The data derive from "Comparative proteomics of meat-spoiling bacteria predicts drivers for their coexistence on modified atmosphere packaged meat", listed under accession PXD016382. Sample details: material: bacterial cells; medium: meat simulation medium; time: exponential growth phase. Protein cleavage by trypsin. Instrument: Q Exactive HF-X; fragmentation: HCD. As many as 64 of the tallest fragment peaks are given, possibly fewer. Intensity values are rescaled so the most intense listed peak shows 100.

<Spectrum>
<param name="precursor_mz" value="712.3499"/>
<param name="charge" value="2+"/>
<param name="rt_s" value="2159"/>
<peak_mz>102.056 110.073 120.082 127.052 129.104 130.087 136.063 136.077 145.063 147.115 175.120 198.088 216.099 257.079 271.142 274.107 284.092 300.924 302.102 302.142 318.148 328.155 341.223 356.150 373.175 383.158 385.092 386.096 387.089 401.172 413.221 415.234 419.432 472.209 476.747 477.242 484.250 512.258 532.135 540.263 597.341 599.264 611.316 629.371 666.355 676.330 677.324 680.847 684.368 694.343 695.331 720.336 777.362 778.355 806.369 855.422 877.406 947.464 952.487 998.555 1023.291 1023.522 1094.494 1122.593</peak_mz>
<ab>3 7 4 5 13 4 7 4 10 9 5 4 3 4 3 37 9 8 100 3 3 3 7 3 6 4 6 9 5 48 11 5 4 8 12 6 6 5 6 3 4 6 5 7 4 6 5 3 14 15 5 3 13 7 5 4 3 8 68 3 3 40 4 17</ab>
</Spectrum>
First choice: (+57.02)-DEVAPEELAHEK, probability 0.30; or DE(+57.02)VAPEELAHEK, probability 0.25; or D(+57.02)EVAPEELAHEK, probability 0.15
The site of the modification is ambiguous.
Fragment matches for the leading candidate:
- b2, 302.102
- y8, 952.487
- b3, 401.172
- y9, 1023.522
- a2, 274.107
- y10, 1122.593
- y1-H2O, 129.104
- y8++, 476.747
- y3, 413.221
- a1, 145.063
- b2-H2O, 284.092
- y1, 147.115
- b4, 472.209
- Imm-H, 110.073
- y4, 484.250
- a3, 373.175
- y9++, 512.258
- y5, 597.341
- y1-NH3, 130.087
- y7, 855.422
- b3-H2O, 383.158
- Imm-E, 102.056
- int(PEE), 356.150